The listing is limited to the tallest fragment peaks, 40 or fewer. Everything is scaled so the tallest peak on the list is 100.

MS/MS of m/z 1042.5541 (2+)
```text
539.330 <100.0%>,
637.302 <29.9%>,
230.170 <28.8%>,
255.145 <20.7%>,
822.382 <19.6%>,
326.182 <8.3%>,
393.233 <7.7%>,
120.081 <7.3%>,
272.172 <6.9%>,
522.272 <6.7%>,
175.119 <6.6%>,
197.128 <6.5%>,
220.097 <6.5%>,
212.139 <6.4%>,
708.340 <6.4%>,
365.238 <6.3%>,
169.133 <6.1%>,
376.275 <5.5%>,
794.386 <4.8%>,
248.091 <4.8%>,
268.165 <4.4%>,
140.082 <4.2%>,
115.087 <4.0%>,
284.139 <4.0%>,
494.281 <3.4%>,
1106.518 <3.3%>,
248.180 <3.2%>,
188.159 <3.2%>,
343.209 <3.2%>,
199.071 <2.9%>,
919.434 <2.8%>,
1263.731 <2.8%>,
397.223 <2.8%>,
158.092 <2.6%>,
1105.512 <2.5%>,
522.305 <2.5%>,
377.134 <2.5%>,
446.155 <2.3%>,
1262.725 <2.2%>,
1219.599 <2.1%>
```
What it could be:
#1 [TMT6plex]-YEDANPWLLVDPVAPR [very high, 99%]
Modifications: a TMT 6/10/11-plex tag on the N-terminus | Molecular formula: C94[13C]4H147N22[15N]O27 | Monoisotopic mass: 2083.0941 Da | Precursor mass error: -0.2 ppm | Explained intensity: 85% | Bonds covered: 11 of 15 | Source protein: Multiple inositol polyphosphate phosphatase 1 (Minpp1, Q9Z2L6) | Location: 53-68 | Taxon: Mus musculus | Neutral mass: 2083.094 Da | Order not fixed by the main ion series: L8-D11, P12-V13
Fragment assignments: 175.119 -> y1, 272.172 -> y2, 343.209 -> y3, 539.330 -> y5, 1262.725 -> y11, 393.233 -> b1, 522.272 -> b2, 637.302 -> b3, 708.340 -> b4, 822.382 -> b5, 919.434 -> b6, 1105.512 -> b7, 158.092 -> y1-NH3, 255.145 -> y2-NH3, 326.182 -> y3-NH3, 522.305 -> y5-NH3, 365.238 -> a1, 494.281 -> a2, 794.386 -> a5, 169.133 -> int. PV-CO, 197.128 -> int. PV, 268.165 -> int. PVA, 284.139 -> int. PW, 397.223 -> int. PWL, 230.170 -> cleaved tag, 1106.518 -> b7 isotope, 1263.731 -> y11 isotope

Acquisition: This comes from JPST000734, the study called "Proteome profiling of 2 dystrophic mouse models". The sample was obtained from Mus musculus. Experimental condition: strain: C57BL/6 background; material: tibialis anterior muscle; health: mixed: healthy and Duchenne muscular dystrophy models; time: 16 weeks of age; multiplexed genotypes: wild type, mdx, mdx52 (3 mice each); fraction: IEF fraction 13. Proteins were subjected to digestion with trypsin. Measured on Q Exactive (HCD).